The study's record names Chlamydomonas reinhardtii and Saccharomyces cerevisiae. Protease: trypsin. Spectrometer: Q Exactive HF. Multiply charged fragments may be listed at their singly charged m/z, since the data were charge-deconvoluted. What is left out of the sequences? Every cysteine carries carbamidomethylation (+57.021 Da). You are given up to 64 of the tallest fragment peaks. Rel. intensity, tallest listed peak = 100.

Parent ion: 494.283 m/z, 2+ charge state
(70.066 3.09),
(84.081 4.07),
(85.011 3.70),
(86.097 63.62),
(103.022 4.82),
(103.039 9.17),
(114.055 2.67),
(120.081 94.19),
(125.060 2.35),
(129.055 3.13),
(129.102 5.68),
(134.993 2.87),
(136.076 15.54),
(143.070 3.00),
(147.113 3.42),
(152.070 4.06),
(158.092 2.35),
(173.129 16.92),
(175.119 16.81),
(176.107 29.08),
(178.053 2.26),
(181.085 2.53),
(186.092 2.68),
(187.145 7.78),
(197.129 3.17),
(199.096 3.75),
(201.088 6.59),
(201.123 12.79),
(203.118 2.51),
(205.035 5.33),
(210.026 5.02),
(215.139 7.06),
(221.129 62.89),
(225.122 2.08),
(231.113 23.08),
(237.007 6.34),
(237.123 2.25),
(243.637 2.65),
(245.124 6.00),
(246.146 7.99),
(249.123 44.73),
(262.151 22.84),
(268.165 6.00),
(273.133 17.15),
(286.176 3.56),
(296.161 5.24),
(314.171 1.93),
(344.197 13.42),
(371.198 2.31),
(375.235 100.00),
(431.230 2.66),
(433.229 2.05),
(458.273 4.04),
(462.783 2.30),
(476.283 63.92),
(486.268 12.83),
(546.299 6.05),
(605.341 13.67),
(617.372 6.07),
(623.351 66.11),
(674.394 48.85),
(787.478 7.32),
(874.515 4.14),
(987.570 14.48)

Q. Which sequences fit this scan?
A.
#1 (+42.01)-ASIGSQVRK 99%

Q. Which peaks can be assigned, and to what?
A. immonium K-NH3 = 84.081 | immonium L/I = 86.097 | b1 = 114.055 | y1-H2O = 129.102 | y1 = 147.113 | b2 = 201.088 | a3 = 286.176 | b3-H2O = 296.161 | b3 = 314.171 | b4 = 371.198 | y5 = 617.372 | y6 = 674.394 | y7 = 787.478 | y8 = 874.515

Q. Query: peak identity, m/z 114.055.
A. The ion b1 gives the peak at m/z 114.055; it corresponds to the first residue (A), charge 1+.

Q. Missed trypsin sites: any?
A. 1 skipped, after R8.